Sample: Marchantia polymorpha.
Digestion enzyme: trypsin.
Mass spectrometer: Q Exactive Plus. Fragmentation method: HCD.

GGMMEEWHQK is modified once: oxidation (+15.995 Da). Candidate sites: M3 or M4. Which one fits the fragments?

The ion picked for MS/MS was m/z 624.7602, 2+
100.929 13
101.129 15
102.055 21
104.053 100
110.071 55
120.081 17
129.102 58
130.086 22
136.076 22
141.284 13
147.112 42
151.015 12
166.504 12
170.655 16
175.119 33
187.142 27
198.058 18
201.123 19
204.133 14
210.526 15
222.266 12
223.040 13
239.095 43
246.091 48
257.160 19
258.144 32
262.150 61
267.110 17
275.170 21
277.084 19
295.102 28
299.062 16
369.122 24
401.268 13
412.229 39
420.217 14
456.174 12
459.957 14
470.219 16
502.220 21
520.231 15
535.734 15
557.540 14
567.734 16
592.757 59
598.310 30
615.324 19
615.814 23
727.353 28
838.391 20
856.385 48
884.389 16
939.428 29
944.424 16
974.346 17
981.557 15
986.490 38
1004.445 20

The location is M4: GGMM[+15.9949]EEWHQK. b(3) at 246.091 and y(7)²⁺ at 502.220 can be explained by M4 but not by M3.

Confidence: very strong, 99%
Annotation:
ion	m/z
imm. E	102.055
imm. M	104.053
imm. H	110.071
y(1)-H2O	129.102
y(1)-NH3	130.086
y(1)	147.112
b(3)	246.091
y(2)-H2O	257.160
y(2)-NH3	258.144
y(2)	275.170
y(3)	412.229
y(7)-CH4SO²⁺	470.219
y(7)²⁺	502.220
y(8)-CH4SO²⁺	535.734
y(8)²⁺	567.734
precursor-CH4SO²⁺	592.757
y(4)	598.310
y(5)	727.353
y(6)-H2O	838.391
y(6)	856.385
y(7)-CH4SO	939.428
b(8)	974.346